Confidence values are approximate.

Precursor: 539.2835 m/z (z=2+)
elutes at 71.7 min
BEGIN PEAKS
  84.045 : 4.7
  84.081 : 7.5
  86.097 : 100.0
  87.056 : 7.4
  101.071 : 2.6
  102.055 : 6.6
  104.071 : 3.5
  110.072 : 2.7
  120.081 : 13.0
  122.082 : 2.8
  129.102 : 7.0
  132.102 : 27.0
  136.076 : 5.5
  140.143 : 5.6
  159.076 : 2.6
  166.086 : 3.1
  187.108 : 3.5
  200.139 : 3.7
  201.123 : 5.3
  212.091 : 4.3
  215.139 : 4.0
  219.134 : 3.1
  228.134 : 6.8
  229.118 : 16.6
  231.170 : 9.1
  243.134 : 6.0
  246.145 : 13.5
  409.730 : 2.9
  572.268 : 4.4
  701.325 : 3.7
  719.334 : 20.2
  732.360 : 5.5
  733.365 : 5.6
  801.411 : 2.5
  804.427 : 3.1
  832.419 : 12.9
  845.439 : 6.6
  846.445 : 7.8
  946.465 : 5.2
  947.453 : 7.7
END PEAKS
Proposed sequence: KEQEGFINL (almost certain)
Mods: none
Formula: C48H76N12O16
Precursor error: +2.1 ppm
Bonds covered: 4 of 8
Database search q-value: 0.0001
Neutral mass: 1076.552 Da
Peak identities:
BEGIN PEAKS
  84.045 : 4.7 "imm(E-H2O)"
  84.081 : 7.5 "imm(K-NH3)"
  86.097 : 100.0 "imm(L/I)"
  87.056 : 7.4 "imm(N)"
  101.071 : 2.6 "imm(Q)"
  102.055 : 6.6 "imm(E)"
  104.071 : 3.5 "unknown"
  110.072 : 2.7 "unknown"
  120.081 : 13.0 "imm(F)"
  122.082 : 2.8 "unknown"
  129.102 : 7.0 "unknown"
  132.102 : 27.0 "y1"
  136.076 : 5.5 "unknown"
  140.143 : 5.6 "unknown"
  159.076 : 2.6 "unknown"
  166.086 : 3.1 "unknown"
  187.108 : 3.5 "unknown"
  200.139 : 3.7 "unknown"
  201.123 : 5.3 "unknown"
  212.091 : 4.3 "unknown"
  215.139 : 4.0 "unknown"
  219.134 : 3.1 "unknown"
  228.134 : 6.8 "y2-H2O"
  229.118 : 16.6 "y2-NH3"
  231.170 : 9.1 "unknown"
  243.134 : 6.0 "unknown"
  246.145 : 13.5 "y2"
  409.730 : 2.9 "unknown"
  572.268 : 4.4 "b5"
  701.325 : 3.7 "b6-H2O"
  719.334 : 20.2 "b6"
  732.360 : 5.5 "unknown"
  733.365 : 5.6 "unknown"
  801.411 : 2.5 "unknown"
  804.427 : 3.1 "a7"
  832.419 : 12.9 "b7"
  845.439 : 6.6 "unknown"
  846.445 : 7.8 "unknown"
  946.465 : 5.2 "b8"
  947.453 : 7.7 "unknown"
END PEAKS

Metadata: Material from Homo sapiens was analysed. Recorded for this sample: strain: HMy2.C1R transfected with HLA-B*40:02; material: B lymphoblastoid cells; extract: HLA class I-bound peptides (W6/32 immunoaffinity, acid elution). No protease was added before measurement. Mass spectrometer: Q Exactive. Fragmentation method: HCD.